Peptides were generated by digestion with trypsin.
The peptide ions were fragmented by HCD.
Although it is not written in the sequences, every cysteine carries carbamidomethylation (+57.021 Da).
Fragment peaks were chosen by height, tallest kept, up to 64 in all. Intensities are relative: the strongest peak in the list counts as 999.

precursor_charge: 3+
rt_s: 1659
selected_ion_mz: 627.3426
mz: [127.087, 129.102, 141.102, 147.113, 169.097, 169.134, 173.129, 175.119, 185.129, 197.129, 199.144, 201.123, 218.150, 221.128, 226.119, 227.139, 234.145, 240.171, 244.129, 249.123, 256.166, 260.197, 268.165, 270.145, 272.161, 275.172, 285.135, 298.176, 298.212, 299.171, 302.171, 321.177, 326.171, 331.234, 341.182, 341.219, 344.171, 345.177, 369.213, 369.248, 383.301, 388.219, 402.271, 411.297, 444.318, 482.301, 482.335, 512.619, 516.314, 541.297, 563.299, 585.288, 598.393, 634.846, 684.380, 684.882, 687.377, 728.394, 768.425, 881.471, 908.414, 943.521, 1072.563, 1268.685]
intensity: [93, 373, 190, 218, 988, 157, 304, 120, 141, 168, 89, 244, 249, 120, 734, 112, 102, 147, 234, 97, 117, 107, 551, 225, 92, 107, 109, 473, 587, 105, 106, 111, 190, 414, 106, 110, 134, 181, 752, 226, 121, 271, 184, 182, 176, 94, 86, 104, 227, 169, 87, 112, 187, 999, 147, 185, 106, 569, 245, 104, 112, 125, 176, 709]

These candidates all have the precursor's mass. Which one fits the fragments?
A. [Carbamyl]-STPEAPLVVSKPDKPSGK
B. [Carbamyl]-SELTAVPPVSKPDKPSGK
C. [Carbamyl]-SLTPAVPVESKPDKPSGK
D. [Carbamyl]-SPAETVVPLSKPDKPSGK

[Carbamyl]-SLTPAVPVESKPDKPSGK, choice C. Matched b and y ions per candidate: 5 for A, 5 for B, 12 for C and 5 for D.

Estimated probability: 0.99
Peak labels:
- y12^2, 634.846
- int TPAV, 369.213
- b2-H2O, 226.119
- y12, 1268.685
- y7, 728.394
- int PAV, 268.165
- y1-H2O, 129.102
- y4, 388.219
- y15^2, 768.425
- b2, 244.129
- y5, 516.314
- int TPA, 270.145
- y1, 147.113
- int PVE, 326.171
- y13^2 M+1, 684.882
- b3, 345.177
- y10, 1072.563
- int PVESK, 541.297
- y13^2, 684.380
- y9, 943.521
- int KPD, 341.182
- y15^3, 512.619